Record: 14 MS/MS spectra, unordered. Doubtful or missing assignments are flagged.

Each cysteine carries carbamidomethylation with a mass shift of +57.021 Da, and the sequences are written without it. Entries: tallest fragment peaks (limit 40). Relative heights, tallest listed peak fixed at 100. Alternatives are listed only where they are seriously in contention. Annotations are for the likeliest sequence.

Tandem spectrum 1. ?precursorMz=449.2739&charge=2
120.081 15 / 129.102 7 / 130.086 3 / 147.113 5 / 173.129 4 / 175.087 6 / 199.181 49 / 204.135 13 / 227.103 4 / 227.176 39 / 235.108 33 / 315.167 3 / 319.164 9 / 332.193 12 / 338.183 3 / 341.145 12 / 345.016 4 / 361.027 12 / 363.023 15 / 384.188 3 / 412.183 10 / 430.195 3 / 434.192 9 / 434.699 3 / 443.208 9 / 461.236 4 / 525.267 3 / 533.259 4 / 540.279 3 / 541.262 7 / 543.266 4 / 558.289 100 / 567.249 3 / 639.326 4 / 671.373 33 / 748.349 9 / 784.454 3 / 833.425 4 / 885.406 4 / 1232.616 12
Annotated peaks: 147.113 -> y1, 332.193 -> y3, 461.236 -> y4, 558.289 -> y5, 671.373 -> y6, 784.454 -> y7, 227.176 -> b2, 129.102 -> y1-H2O, 130.086 -> y1-NH3, 315.167 -> y3-NH3, 540.279 -> y5-H2O, 541.262 -> y5-NH3, 199.181 -> a2, 227.103 -> internal-PE, 341.145 -> internal-PEN, 412.183 -> internal-PENA
Candidate: LLIPENAK
P(correct): 98%
Intensity explained: 61% | Bonds covered: 6 of 7 | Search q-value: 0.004 | From protein: WD repeat-containing protein 75 (LOC113498556, A0A7E5W192) | Residues whose order the peaks leave open: N6-A7

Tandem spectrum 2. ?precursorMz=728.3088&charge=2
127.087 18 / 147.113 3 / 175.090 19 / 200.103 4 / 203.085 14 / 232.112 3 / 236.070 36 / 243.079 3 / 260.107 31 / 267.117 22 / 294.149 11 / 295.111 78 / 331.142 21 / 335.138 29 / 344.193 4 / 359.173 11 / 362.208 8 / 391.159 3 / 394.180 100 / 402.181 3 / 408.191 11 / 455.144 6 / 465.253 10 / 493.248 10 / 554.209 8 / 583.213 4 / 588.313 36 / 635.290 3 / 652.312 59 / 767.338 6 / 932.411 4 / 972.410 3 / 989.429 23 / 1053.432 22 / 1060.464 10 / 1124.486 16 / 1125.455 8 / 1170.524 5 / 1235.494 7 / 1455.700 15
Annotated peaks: none
Candidate: not identified

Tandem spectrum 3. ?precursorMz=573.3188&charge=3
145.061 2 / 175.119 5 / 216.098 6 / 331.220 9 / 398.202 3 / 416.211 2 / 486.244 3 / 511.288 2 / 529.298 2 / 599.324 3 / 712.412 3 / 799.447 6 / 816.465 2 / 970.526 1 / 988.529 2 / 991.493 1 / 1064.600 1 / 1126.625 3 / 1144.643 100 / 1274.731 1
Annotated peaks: none
Candidate: none found

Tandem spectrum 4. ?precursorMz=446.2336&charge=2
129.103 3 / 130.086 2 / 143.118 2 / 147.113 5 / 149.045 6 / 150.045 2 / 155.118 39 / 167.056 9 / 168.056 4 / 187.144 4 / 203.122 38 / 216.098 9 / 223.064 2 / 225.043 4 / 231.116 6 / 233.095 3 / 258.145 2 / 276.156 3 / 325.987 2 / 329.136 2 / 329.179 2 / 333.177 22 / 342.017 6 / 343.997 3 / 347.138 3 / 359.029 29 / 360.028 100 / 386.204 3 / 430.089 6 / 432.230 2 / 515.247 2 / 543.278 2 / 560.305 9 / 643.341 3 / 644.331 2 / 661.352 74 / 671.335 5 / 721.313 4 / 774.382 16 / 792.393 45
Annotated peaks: 147.113 -> y1, 276.156 -> y2, 333.177 -> y3, 560.305 -> y5, 661.352 -> y6, 792.393 -> y7, 231.116 -> b2, 129.103 -> y1-H2O, 130.086 -> y1-NH3, 258.145 -> y2-H2O, 543.278 -> y5-NH3, 643.341 -> y6-H2O, 644.331 -> y6-NH3, 774.382 -> y7-H2O, 203.122 -> a2, 216.098 -> internal-TN, 233.095 -> internal-MT, 347.138 -> internal-MTN, 386.204 -> internal-TNIG
Candidate: VMTNIGEK
P(correct): 50%
Alternative assignments: VMTNLGEK, probability 50%
The sequence fits with Ile and with Leu.

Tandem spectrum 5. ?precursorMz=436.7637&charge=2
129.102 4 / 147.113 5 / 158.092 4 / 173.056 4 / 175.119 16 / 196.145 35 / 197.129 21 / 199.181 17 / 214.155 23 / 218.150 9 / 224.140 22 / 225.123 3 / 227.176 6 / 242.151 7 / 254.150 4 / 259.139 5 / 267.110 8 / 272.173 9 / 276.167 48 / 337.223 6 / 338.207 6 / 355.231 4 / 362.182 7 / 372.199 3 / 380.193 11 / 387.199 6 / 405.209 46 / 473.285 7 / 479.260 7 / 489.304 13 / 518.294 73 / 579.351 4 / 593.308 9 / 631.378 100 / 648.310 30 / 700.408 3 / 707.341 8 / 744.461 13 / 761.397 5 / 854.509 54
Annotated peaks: 175.119 -> y1, 276.167 -> y2, 405.209 -> y3, 518.294 -> y4, 631.378 -> y5, 744.461 -> y6, 242.151 -> b2, 355.231 -> b3, 158.092 -> y1-NH3, 259.139 -> y2-NH3, 387.199 -> y3-H2O, 224.140 -> b2-H2O, 225.123 -> b2-NH3, 337.223 -> b3-H2O, 338.207 -> b3-NH3, 579.351 -> b5-H2O, 214.155 -> a2, 199.181 -> internal-LL-CO, 227.176 -> internal-LL
Candidate: QLLLETR
P(correct): 98%
Intensity explained: 62% | Bonds covered: 6 of 6 | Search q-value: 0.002 | From protein: Transcription elongation regulator 1 isoform X1 (LOC113507925, A0A7E5X0I1) | Residues whose order the peaks leave open: none

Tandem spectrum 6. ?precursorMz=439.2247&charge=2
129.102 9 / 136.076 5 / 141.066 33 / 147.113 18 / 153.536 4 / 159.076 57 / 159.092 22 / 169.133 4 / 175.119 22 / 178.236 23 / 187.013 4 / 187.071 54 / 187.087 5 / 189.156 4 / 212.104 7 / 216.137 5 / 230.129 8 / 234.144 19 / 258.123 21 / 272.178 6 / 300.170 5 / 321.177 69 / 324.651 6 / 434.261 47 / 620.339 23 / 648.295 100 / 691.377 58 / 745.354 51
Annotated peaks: 147.113 -> y1, 234.144 -> y2, 321.177 -> y3, 434.261 -> y4, 620.339 -> y5, 691.377 -> y6, 187.071 -> b2, 129.102 -> y1-H2O, 216.137 -> y2-H2O, 159.076 -> a2, 230.129 -> internal-AW-CO, 258.123 -> internal-AW, 272.178 -> internal-WI-CO, 300.170 -> internal-WI, 159.092 -> immonium W
Candidate: GEAWISSK
P(correct): 98%
Intensity explained: 61% | Bonds covered: 6 of 7 | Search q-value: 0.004 | From protein: Proteasomal ATPase-associated factor 1 (LOC113501680, A0A7E5WDC5) | Residues whose order the peaks leave open: G1-E2

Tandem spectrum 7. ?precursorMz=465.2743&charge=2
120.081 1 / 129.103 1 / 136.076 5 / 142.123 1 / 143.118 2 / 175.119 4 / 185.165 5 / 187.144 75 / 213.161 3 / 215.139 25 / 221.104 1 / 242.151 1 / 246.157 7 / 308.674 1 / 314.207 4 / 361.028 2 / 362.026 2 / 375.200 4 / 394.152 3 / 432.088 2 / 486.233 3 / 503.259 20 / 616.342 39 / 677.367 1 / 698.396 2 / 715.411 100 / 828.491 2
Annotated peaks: 175.119 -> y1, 246.157 -> y2, 375.200 -> y3, 503.259 -> y4, 616.342 -> y5, 308.674 -> y5^2+, 715.411 -> y6, 828.491 -> y7, 215.139 -> b2, 314.207 -> b3, 486.233 -> y4-NH3, 187.144 -> a2, 185.165 -> internal-IV-CO, 213.161 -> internal-IV, 242.151 -> internal-LQ
Candidate: TIVLQEAR
P(correct): 99%
Intensity explained: 92% | Bonds covered: 7 of 7 | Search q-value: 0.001 | From protein: Coatomer subunit gamma (LOC113502389, A0A7E5WGA9) | Residues whose order the peaks leave open: none

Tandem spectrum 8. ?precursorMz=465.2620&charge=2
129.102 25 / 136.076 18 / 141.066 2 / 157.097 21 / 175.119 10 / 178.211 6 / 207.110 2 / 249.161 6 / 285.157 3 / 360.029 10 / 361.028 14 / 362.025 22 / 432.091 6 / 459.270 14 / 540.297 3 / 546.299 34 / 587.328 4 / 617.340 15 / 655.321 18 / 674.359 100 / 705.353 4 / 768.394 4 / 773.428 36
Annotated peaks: 175.119 -> y1, 459.270 -> y5, 546.299 -> y6, 617.340 -> y7, 674.359 -> y8, 773.428 -> y9, 157.097 -> b2, 129.102 -> a2, 285.157 -> internal-GAGV
Candidate: GVVGASGAGVR
P(correct): 98%
Intensity explained: 68% | Bonds covered: 6 of 10 | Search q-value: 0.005 | From protein: Serine/threonine-protein kinase TBK1 (LOC113505335, A0A7E5WSL2) | Residues whose order the peaks leave open: G1-V2, G7-V10

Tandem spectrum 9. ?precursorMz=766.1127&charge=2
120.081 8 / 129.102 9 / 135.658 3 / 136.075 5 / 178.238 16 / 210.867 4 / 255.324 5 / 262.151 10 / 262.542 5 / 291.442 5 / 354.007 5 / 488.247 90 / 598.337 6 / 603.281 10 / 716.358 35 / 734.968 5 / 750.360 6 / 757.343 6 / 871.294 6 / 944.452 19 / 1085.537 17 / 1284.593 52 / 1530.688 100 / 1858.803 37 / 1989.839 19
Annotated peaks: none
Candidate: unidentified

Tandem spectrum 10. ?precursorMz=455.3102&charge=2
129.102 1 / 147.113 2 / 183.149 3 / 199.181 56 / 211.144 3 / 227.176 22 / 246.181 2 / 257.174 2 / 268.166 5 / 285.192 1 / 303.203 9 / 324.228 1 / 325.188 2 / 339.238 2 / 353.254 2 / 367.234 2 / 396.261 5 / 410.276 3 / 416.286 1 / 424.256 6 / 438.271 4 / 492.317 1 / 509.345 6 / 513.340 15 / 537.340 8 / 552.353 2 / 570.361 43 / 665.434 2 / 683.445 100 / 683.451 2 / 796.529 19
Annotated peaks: 147.113 -> y1, 246.181 -> y2, 303.203 -> y3, 416.286 -> y4, 513.340 -> y5, 257.174 -> y5^2+, 570.361 -> y6, 683.445 -> y7, 796.529 -> y8, 227.176 -> b2, 129.102 -> y1-H2O, 285.192 -> y3-H2O, 199.181 -> a2, 183.149 -> internal-PL-CO, 211.144 -> internal-PL, 268.166 -> internal-LGP, 325.188 -> internal-GPLG, 367.234 -> internal-PLGV
Candidate: LLLGPLGVK
P(correct): 99%
Intensity explained: 87% | Bonds covered: 8 of 8 | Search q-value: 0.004 | Residues whose order the peaks leave open: none

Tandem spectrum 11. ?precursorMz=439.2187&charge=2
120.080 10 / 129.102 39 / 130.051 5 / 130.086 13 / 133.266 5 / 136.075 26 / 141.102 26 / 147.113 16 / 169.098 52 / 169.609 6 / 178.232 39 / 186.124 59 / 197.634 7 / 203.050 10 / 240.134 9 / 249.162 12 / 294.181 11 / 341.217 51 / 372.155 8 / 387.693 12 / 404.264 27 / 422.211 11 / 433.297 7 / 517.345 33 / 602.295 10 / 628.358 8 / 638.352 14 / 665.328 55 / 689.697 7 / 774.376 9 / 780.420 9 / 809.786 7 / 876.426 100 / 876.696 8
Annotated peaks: none
Candidate: none found

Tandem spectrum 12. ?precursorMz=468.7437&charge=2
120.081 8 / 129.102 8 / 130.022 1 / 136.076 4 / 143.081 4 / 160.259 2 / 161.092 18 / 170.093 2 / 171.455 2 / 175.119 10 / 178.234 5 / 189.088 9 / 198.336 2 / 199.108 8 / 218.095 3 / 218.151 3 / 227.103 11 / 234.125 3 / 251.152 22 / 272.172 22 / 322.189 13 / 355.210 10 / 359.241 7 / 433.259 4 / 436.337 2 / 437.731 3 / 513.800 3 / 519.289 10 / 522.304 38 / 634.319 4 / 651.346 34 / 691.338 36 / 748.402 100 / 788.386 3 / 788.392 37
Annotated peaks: 175.119 -> y1, 359.241 -> y3, 522.304 -> y4, 651.346 -> y5, 748.402 -> y6, 189.088 -> b2, 691.338 -> b6, 634.319 -> y5-NH3, 161.092 -> a2, 199.108 -> internal-PE-CO, 227.103 -> internal-PE, 136.076 -> immonium Y
Candidate: TSPEYLAR
P(correct): 95%
Intensity explained: 62% | Bonds covered: 6 of 7 | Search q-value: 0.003 | Residues whose order the peaks leave open: T1-S2

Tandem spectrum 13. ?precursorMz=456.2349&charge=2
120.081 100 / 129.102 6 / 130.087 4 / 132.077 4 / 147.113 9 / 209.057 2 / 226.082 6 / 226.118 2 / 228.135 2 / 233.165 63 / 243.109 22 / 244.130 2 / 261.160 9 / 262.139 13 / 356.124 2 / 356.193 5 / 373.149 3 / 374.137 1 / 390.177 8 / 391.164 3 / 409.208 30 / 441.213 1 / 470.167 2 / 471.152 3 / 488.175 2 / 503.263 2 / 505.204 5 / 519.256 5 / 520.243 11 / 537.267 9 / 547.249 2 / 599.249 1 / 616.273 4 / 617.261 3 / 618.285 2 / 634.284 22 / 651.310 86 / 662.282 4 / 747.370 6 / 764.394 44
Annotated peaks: 147.113 -> y1, 262.139 -> y2, 409.208 -> y3, 537.267 -> y4, 651.310 -> y5, 764.394 -> y6, 261.160 -> b2, 503.263 -> b4, 129.102 -> y1-H2O, 130.087 -> y1-NH3, 244.130 -> y2-H2O, 519.256 -> y4-H2O, 520.243 -> y4-NH3, 634.284 -> y5-NH3, 747.370 -> y6-NH3, 233.165 -> a2, 228.135 -> internal-LN, 243.109 -> internal-NQ, 356.193 -> internal-LNQ, 390.177 -> internal-NQF, 391.164 -> internal-QFD, 505.204 -> internal-NQFD, 120.081 -> immonium F
Candidate: FLNQFDK
P(correct): 98%
Intensity explained: 91% | Bonds covered: 6 of 6 | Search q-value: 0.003 | From protein: 1,4-alpha-glucan branching enzyme (LOC113508887, A0A7E5X3P3) | Residues whose order the peaks leave open: none

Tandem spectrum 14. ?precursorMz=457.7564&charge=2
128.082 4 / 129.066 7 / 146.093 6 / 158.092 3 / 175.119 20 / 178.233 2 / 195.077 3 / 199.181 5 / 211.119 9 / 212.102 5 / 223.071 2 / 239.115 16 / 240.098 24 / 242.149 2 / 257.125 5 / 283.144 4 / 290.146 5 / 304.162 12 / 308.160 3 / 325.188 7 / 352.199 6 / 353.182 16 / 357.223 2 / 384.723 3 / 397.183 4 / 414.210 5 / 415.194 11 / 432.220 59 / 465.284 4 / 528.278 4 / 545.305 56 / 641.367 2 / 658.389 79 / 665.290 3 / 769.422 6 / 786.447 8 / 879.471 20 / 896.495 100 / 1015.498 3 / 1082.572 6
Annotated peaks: 175.119 -> y1, 304.162 -> y2, 432.220 -> y3, 545.305 -> y4, 658.389 -> y5, 786.447 -> y6, 257.125 -> b2, 158.092 -> y1-NH3, 414.210 -> y3-H2O, 415.194 -> y3-NH3, 528.278 -> y4-NH3, 641.367 -> y5-NH3, 769.422 -> y6-NH3, 384.723 -> y6-H2O^2+, 239.115 -> b2-H2O, 240.098 -> b2-NH3, 352.199 -> b3-H2O, 353.182 -> b3-NH3, 465.284 -> b4-H2O, 242.149 -> internal-QL
Candidate: QQLIQER
P(correct): 99%
Intensity explained: 63% | Bonds covered: 6 of 6 | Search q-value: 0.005 | Residues whose order the peaks leave open: none

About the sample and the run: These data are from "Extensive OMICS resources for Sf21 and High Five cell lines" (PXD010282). The study's record names Spodoptera frugiperda and Trichoplusia ni. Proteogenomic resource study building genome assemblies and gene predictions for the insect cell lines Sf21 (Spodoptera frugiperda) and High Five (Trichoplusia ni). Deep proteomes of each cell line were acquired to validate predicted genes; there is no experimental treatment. The sample was digested using trypsin. Processing: isotope clusters collapsed and converted to charge 1; other peaks left as measured.